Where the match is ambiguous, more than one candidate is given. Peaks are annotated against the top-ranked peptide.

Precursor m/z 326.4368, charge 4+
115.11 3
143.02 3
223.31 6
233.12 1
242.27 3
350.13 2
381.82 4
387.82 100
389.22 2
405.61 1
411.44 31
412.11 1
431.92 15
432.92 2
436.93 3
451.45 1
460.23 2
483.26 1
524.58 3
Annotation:
115.11: a2
143.02: b2
223.31: y4²⁺
242.27: y2-H2O
350.13: y9³⁺
387.82: y10³⁺
411.44: y11³⁺
524.58: y9²⁺
Interpretation: AAIKEESEGKLK
Confidence: confident, 99%
Alternatives: nothing close
Calculated mass: 1301.7191 Da; Precursor error: -0.8 ppm; Backbone bonds with an ion: 4 of 11; Measured neutral mass: 1301.718 Da; Order not fixed by the main ion series: K4-E8, G9-K12

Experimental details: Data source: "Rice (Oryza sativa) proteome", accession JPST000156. Source species: Oryza sativa. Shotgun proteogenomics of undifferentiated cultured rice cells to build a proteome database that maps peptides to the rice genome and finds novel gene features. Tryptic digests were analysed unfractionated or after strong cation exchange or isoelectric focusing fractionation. Recorded for this sample: material: undifferentiated cultured cells; extract: tryptic digest. Protein cleavage by trypsin. MS/MS acquired on LTQ Orbitrap. MS2 resolution: low (0.5 m/z tolerance).